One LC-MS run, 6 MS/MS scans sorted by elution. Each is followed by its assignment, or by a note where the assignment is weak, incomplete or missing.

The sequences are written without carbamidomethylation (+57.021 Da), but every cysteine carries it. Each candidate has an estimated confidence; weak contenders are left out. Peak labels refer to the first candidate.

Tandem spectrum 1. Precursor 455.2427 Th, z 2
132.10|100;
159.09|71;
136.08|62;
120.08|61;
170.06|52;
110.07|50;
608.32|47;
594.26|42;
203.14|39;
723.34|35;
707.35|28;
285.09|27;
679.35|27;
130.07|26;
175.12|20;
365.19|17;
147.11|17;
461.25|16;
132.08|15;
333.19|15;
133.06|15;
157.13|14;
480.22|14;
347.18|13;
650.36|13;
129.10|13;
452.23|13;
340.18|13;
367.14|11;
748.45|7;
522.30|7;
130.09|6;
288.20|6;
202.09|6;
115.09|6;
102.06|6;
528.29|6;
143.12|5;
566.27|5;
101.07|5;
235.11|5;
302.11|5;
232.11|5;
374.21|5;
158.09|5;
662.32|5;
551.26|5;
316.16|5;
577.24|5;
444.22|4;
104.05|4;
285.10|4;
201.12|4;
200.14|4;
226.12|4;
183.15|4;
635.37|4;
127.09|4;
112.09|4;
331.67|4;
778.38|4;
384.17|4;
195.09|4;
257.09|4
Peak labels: y1 +I 132.10 | y2 +A 203.14 | b3 +NLH 365.19 | b6 +GDG 594.26 | b7 +L 707.35 | b8 +A 778.38 | b3-H2O 347.18 | b6-NH3 577.24 | a2 200.14 | a6 566.27 | a7 679.35 | int HGDG 367.14 | imm. H 110.07
Best match: NLHGDGLAI [45%]; NLHGDGIAL [45%]
The sequence fits with Ile and with Leu.

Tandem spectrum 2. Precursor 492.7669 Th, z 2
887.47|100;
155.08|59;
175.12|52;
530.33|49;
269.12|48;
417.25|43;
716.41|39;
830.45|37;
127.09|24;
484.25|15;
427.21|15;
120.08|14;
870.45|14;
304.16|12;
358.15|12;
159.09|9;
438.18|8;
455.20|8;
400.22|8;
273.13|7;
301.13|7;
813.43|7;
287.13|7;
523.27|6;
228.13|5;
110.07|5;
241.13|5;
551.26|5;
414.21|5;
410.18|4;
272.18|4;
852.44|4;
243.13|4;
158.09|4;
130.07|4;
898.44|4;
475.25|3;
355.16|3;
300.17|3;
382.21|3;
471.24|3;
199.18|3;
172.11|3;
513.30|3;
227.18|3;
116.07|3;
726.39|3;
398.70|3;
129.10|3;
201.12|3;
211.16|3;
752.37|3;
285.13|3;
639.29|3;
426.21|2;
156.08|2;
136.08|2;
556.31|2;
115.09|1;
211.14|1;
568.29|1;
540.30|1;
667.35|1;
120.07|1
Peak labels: y1 +R 175.12 | y2 +E 304.16 | y3 +L 417.25 | y4 +I 530.33 | y5 +W 716.41 | y6 +N 830.45 | y7 +G 887.47 | b2 +PG 155.08 | b3 +N 269.12 | b4 +W 455.20 | b5 +I 568.29 | y1-NH3 158.09 | y2-NH3 287.13 | y3-NH3 400.22 | y4-NH3 513.30 | y6-NH3 813.43 | y7-NH3 870.45 | b4-NH3 438.18 | b5-NH3 551.26 | a2 127.09 | a3 241.13 | a4 427.21 | prec-NH3(2+) 484.25 | int IL-CO 199.18 | int IL 227.18 | int LE 243.13 | int WI-CO 272.18 | int NW-CO 273.13 | int WI 300.17 | int NW 301.13 | int GNW 358.15 | int NWI 414.21 | int GNWI 471.24 | imm. W 159.09
Best match: PGNWILER [99%]
Formula: C45H69N13O12
Bond coverage: 7 of 7

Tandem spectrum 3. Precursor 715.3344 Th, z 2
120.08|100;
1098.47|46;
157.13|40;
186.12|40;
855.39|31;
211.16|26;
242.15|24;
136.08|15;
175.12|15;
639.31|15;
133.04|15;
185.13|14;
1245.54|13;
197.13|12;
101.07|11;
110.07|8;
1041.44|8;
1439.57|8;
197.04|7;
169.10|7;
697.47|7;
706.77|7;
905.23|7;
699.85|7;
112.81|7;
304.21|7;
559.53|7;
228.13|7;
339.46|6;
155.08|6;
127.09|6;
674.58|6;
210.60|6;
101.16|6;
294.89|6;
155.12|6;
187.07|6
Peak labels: y5 639.31 | y7 +TD 855.39 | y10 +GGE 1098.47 | y11 +F 1245.54 | b2 +IA 185.13 | a2 157.13 | a3 304.21 | int GE 187.07 | imm. F 120.08 | imm. Y 136.08
Best match: IAFGGETDEATRY [90%]
Formula: C62H92N16O23
Bond coverage: 4 of 12
Protein: Aldehyde dehydrogenase family 3 member A2 (ALDH3A2, P51648)

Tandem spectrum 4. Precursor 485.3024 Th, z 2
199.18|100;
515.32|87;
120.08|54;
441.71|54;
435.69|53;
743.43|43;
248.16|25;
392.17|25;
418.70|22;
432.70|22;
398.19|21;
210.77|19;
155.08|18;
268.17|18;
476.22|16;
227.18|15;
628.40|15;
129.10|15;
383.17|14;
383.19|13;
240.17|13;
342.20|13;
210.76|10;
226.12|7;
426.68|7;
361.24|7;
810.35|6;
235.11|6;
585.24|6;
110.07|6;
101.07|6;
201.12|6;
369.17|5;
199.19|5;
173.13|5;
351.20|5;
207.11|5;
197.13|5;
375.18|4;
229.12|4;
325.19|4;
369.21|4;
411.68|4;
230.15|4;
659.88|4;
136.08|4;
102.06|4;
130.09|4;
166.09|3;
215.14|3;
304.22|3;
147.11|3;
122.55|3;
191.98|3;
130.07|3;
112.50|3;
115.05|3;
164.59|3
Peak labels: y1 +K 147.11 | y2 +T 248.16 | y3 +I 361.24 | y5 +PG 515.32 | y6 +L 628.40 | y7 +D 743.43 | b2 +LI 227.18 | b3 +D 342.20 | y1-H2O 129.10 | y1-NH3 130.09 | y2-H2O 230.15 | y4-NH3(2+) 201.12 | a2 199.18 | int LPG 268.17 | int PGIT 369.21 | int DLPG 383.19
Best match: LIDLPGITK [99%]
Formula: C45H80N10O13
Bond coverage: 6 of 8

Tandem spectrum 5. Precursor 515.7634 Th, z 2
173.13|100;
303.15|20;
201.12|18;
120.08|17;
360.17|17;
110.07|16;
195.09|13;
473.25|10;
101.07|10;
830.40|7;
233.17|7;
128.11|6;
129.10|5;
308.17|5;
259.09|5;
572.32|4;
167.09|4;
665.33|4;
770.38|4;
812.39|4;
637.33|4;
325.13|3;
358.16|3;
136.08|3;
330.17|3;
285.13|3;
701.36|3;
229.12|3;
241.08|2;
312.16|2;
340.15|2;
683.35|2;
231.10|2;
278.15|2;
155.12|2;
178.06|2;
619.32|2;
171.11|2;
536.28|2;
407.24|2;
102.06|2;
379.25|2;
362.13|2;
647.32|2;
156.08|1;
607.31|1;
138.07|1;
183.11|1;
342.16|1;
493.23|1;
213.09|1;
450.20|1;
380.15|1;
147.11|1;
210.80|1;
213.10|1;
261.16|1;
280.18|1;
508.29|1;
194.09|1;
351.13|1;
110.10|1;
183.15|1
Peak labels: y2 +HF 303.15 | y3 +G 360.17 | y4 +L 473.25 | y5 +V 572.32 | y6 +E 701.36 | y7 +E 830.40 | b2 +TV 201.12 | b3 +E 330.17 | y2-H2O 285.13 | y3-H2O 342.16 | y6-H2O 683.35 | y7-H2O 812.39 | b2-H2O 183.11 | b3-H2O 312.16 | a2 173.13 | int GH-CO 167.09 | int LG 171.11 | int GH 195.09 | int VE 229.12 | int EE-CO 231.10 | int EE-H2O 241.08 | int EE 259.09 | int LGH 308.17 | int VEE-H2O 340.15 | int VEE 358.16 | int VLGH 407.24 | imm. E 102.06 | imm. H 110.07 | imm. F 120.08
Best match: TVEEVLGHF [99%]
Formula: C47H71N11O15
Bond coverage: 6 of 8
Protein: Sarcoplasmic/endoplasmic reticulum calcium ATPase 2 (ATP2A2, P16615)

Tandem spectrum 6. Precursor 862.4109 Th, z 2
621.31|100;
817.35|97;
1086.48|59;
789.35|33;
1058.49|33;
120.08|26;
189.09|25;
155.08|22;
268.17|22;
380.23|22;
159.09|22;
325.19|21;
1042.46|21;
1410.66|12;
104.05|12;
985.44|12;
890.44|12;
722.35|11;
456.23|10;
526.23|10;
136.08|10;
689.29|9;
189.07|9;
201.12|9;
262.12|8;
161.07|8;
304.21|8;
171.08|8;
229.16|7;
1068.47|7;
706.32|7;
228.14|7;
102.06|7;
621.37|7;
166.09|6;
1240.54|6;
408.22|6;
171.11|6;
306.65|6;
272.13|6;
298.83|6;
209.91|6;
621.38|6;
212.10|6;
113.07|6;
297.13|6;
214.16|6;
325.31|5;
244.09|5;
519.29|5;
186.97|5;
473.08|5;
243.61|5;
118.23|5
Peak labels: y1 +F 166.09 | y2 +M 297.13 | y6 621.31 | y7 +T 722.35 | y9 +PA 890.44 | b5 706.32 | b4-NH3 526.23 | b5-NH3 689.29 | b6-NH3 817.35 | b8-NH3 985.44 | b9-NH3 1086.48 | b13-NH3 1410.66 | int PG 155.08 | int GM-CO 161.07 | int GL 171.11 | int GM 189.07 | int GLG 228.14 | int PGL 268.17 | int PGLG 325.19 | int PGLGM 456.23 | imm. E 102.06 | imm. M 104.05 | imm. F 120.08 | imm. Y 136.08
Best match: QREEYQPATPGLGMF [90%]
Formula: C76H114N20O24S
Bond coverage: 6 of 14
Protein: Transmembrane emp24 domain-containing protein 9 (TMED9, Q9BVK6)

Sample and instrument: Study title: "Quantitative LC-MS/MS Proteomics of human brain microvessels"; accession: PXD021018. This one is from Homo sapiens. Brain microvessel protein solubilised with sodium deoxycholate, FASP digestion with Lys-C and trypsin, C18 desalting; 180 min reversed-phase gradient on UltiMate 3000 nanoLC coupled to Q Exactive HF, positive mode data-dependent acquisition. The protein sample was treated with trypsin for digestion. The measurements used Q Exactive HF as the mass spectrometer and HCD for fragmentation.